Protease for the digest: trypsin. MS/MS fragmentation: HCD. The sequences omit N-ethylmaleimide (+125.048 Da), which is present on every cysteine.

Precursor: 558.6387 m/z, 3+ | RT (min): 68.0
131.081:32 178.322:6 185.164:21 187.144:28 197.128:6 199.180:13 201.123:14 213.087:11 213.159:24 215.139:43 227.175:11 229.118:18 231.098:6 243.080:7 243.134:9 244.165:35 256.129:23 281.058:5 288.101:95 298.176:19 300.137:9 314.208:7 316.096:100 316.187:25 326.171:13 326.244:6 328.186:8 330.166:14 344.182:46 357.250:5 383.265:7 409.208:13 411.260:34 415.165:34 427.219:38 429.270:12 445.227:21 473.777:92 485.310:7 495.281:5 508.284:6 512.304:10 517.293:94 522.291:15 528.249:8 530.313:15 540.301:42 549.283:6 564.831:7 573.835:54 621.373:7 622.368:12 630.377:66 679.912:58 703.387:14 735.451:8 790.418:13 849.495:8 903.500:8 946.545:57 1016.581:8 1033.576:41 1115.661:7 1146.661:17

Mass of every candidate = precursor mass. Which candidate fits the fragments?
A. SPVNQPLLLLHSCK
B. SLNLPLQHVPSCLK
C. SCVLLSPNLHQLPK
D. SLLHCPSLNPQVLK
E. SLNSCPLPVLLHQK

C, peptide SCVLLSPNLHQLPK. The number of matched b and y ions is 2 for A, 2 for B, 17 for C, 3 for D and 1 for E.

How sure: 99%
Interpreted peaks: 185.164 -> int(VL-CO); 199.180 -> int(LL-CO); 201.123 -> int(LS); 213.159 -> int(VL); 227.175 -> int(LL); 244.165 -> y2; 288.101 -> a2; 298.176 -> int(LSP); 314.208 -> int(LLS); 316.096 -> b2; 326.244 -> int(VLL); 357.250 -> y3; 411.260 -> int(LLSP); 415.165 -> b3; 473.777 -> y8²⁺; 485.310 -> y4; 508.284 -> y9-H2O²⁺; 517.293 -> y9²⁺; 528.249 -> b4; 564.831 -> y10-H2O²⁺; 573.835 -> y10²⁺; 621.373 -> y11-H2O²⁺; 622.368 -> y5; 630.377 -> y11²⁺; 679.912 -> y12²⁺; 703.387 -> int(PNLHQL); 735.451 -> y6; 849.495 -> y7; 946.545 -> y8; 1033.576 -> y9; 1146.661 -> y10